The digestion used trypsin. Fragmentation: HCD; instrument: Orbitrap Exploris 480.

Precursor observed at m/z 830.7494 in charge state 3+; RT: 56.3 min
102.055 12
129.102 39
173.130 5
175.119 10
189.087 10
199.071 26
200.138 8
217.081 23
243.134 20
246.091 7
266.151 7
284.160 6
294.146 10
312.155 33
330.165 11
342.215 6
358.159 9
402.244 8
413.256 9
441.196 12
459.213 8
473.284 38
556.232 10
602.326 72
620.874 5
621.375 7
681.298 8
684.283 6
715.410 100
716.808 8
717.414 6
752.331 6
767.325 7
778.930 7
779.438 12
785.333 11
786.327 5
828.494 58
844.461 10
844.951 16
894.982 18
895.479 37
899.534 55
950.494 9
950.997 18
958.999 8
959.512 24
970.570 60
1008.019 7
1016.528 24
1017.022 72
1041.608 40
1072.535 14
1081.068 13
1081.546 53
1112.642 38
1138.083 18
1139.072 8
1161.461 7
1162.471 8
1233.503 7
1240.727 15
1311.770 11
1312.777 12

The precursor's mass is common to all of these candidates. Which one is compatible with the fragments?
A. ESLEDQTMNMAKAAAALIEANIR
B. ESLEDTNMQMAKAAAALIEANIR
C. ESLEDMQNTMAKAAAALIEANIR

ESLEDQTMNMAKAAAALIEANIR, labeled A.

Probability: 99%
Annotated peaks: 175.12 y1+ +R | 402.24 y3+ +NI | 473.28 y4+ +A | 602.33 y5+ +E | 715.41 y6+ +I | 828.49 y7+ +L | 899.53 y8+ +A | 970.57 y9+ +A | 1041.61 y10+ +A | 1112.64 y11+ +A | 1240.73 y12+ +K | 620.87 y12++ | 1311.77 y13+ +A | 778.93 y15++ +NM | 844.46 y16++ +M | 894.98 y17++ +T | 959.00 y18++ +Q | 1016.53 y19++ +D | 217.08 b2+ +ES | 330.17 b3+ +L | 459.21 b4+ +E | 950.49 y18-NH3++ | 1008.02 y19-NH3++ | 1072.54 y20-NH3++ | 199.07 b2-H2O+ | 312.16 b3-H2O+ | 441.20 b4-H2O+ | 556.23 b5-H2O+ | 684.28 b6-H2O+ | 785.33 b7-H2O+ | 786.33 b7-NH3+ | 1161.46 b10-H2O+ | 681.30 b12-NH3++ | 716.81 b13-NH3++ | 752.33 b14-NH3++ | 102.06 a1+ | 189.09 a2+ | 200.14 int AK | 243.13 int LE | 246.09 int MN | 342.22 int AKAA | 358.16 int LED | 621.38 y12++ iso1 | 779.44 y15++ iso1 | 895.48 y17++ iso1 | 951.00 y18-NH3++ iso1 | 1162.47 b10-H2O+ iso1 | 1312.78 y13+ iso1